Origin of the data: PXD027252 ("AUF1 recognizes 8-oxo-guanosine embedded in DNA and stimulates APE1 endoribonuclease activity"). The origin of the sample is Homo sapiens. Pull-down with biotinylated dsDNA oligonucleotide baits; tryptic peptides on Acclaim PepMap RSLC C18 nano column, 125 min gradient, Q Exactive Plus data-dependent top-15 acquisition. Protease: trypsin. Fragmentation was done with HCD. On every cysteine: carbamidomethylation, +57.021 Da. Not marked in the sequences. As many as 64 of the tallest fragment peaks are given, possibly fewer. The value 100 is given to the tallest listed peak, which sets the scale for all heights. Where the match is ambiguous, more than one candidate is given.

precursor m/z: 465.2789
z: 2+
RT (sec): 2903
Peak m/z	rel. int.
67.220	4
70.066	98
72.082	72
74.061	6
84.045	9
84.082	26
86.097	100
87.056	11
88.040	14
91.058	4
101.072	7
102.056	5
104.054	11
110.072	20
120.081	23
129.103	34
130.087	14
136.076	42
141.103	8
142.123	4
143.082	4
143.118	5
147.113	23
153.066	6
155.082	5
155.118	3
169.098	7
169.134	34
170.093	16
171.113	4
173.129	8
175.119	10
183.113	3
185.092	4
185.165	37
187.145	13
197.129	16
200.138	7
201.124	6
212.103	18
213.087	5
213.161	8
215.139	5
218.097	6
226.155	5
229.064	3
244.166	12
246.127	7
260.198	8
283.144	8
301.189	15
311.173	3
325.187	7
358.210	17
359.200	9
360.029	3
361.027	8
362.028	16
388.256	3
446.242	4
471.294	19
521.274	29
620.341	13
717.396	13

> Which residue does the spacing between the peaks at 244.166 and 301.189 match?
The residue matching the gap of 57.023 is glycine (G), residue mass 57.021.

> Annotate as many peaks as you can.
| m/z | ion |
|---|---|
| 70.07 | P immonium |
| 72.08 | V immonium |
| 84.08 | K-NH3 immonium |
| 86.10 | L/I immonium |
| 129.10 | y1-H2O |
| 130.09 | y1-NH3 |
| 136.08 | Y immonium |
| 147.11 | y1 |
| 155.08 | GP internal |
| 169.13 | PV-CO internal |
| 185.17 | a2 |
| 197.13 | PV internal |
| 212.10 | GGP internal |
| 213.16 | b2 |
| 226.16 | y2-H2O |
| 244.17 | y2 |
| 301.19 | y3 |
| 358.21 | y4 |
| 359.20 | y7 2+ |
| 521.27 | y5 |
| 620.34 | y6 |
| 717.40 | y7 |

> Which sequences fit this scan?
VLPVYGGPK
Assignment confidence: secure